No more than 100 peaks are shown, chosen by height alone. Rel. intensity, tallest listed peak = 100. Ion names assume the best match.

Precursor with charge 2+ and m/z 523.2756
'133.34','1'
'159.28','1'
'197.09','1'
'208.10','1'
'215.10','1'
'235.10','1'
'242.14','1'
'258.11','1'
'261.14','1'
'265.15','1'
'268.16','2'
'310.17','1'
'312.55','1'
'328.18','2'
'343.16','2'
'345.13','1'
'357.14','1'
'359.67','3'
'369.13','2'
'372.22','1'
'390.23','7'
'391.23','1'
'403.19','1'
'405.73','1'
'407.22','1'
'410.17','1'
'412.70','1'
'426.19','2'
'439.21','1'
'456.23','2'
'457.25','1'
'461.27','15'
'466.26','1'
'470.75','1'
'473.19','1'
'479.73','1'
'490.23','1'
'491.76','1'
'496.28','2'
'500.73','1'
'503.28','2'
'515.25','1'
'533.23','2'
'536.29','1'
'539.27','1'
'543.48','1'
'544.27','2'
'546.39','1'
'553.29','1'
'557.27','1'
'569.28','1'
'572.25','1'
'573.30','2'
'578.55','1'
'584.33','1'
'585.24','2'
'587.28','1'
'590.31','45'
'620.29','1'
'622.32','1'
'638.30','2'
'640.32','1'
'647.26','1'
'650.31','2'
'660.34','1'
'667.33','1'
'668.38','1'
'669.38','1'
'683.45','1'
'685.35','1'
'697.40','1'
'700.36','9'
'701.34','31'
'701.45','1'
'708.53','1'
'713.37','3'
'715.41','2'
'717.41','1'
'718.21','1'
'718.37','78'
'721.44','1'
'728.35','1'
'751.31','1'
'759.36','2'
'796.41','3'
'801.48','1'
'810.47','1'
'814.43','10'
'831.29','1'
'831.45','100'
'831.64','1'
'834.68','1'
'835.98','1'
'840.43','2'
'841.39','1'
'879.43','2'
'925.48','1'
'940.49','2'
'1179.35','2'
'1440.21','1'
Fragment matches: 390.23 = y4, 461.27 = y5, 590.31 = y6, 718.37 = y7, 831.45 = y8, 215.10 = b2, 328.18 = b3, 372.22 = y4-H2O, 700.36 = y7-H2O, 701.34 = y7-NH3, 814.43 = y8-NH3, 457.25 = y9-NH3^2, 197.09 = b2-H2O, 310.17 = b3-H2O, 439.21 = b4-NH3, 258.11 = internal QE
Candidate sequences:
#1 DVLQEAGSVK (0.99)
Mods: none; Molecular formula: C44H76N12O17; Precursor error: -8.1 ppm; Matched intensity: 74%; Cleavages seen: 5 of 9; Protein match: Small ribosomal subunit protein uS7 domain-containing protein (PDIGIT_LOCUS9703, A0A9W4UJR7); Location: 20-29; Protein's organism: Periconia digitata; Precursor neutral mass: 1044.537 Da; Order not shown by the fragments: D1-V2, G7-K10

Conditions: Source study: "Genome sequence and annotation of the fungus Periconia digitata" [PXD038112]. The sample was taken from Periconia digitata. Recorded for this sample: strain: Y3 (CNCM I-4278); material: mycelium. Cleaved with trypsin. These spectra were measured on timsTOF Pro.